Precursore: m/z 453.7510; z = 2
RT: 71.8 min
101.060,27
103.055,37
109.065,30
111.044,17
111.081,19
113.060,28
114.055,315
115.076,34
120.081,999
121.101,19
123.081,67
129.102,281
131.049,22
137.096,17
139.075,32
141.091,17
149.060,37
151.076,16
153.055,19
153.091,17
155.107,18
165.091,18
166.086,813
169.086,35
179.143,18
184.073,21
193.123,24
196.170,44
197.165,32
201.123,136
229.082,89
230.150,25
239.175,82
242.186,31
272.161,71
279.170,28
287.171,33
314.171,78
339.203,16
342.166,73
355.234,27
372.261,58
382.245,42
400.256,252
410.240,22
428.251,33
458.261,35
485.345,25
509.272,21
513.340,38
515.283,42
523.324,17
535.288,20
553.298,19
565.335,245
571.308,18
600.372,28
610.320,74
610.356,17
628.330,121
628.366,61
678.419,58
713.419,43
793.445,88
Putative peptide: [+42.0106]-ADIKTGIF
Reliability: almost certain, 99%
Not ruled out: none close
Elemental formula: C42H67N9O13
Precursor error: +1.8 ppm
Bond coverage: 6 of 7
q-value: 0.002
Protein's organism: Mus musculus
Neutral mass: 905.487 Da
Stretches of unproven order: K4-T5
Assignments: 114.055 b1, 120.081 Imm-F, 166.086 y1, 229.082 b2, 230.150 int(KT), 242.186 int(IK), 272.161 int(TGI), 279.170 y2, 287.171 int(KTG), 314.171 a3, 342.166 b3, 400.256 int(IKTG), 458.261 int(DIKT), 553.298 b5-H2O, 565.335 y5, 571.308 b5, 610.320 b6-H2O, 628.330 b6, 678.419 y6, 793.445 y7

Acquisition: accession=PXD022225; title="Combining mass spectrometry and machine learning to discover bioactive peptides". Sample: Mus musculus. Experimental condition: material: brain; strain: C57BL/KS; genotype: Lepr db/+; health: lean control; time: age 15 weeks. Proteolytic digestion was not part of the sample preparation. The data were collected using HCD fragmentation.